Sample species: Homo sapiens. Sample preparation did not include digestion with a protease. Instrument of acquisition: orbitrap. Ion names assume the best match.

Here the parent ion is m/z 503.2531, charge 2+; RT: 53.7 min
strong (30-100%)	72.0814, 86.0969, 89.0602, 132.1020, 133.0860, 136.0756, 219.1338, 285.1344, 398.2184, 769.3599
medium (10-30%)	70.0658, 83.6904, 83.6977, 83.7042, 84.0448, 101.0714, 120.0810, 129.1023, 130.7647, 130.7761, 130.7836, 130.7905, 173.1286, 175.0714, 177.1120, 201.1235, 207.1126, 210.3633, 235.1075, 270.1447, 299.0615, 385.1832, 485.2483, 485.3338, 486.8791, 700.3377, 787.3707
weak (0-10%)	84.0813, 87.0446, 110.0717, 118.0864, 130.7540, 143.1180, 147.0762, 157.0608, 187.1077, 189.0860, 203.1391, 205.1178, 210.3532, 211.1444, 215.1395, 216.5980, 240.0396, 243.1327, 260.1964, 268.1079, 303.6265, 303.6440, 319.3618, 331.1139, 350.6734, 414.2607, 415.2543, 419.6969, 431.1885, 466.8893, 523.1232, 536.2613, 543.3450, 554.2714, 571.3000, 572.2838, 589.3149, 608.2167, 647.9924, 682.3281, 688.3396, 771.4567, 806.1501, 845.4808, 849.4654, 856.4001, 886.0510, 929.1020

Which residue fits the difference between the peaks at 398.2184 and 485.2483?
The residue mass of serine (S) is 87.0320, which matches the gap of 87.0299.

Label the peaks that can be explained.
Q-NH3 immonium (84.0448), L/I immonium (86.0969), Q immonium (101.0714), H immonium (110.0717), F immonium (120.0810), y1 (132.1020), y2-H2O (201.1235), y2 (219.1338), b4++ (243.1327), b2 (285.1344), b6++ (350.6734), b7-H2O++ (385.1832), b3 (398.2184), b4 (485.2483), b5-H2O (554.2714), b5 (572.2838), b6-H2O (682.3281), b6 (700.3377), b7-H2O (769.3599), b7 (787.3707), b8-H2O (856.4001)

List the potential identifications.
#1 FHLSSQSSL: very high, 99%

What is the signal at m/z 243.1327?
m/z 243.1327 corresponds to b4++, i.e. the first 4 residues (FHLS), charge 2+.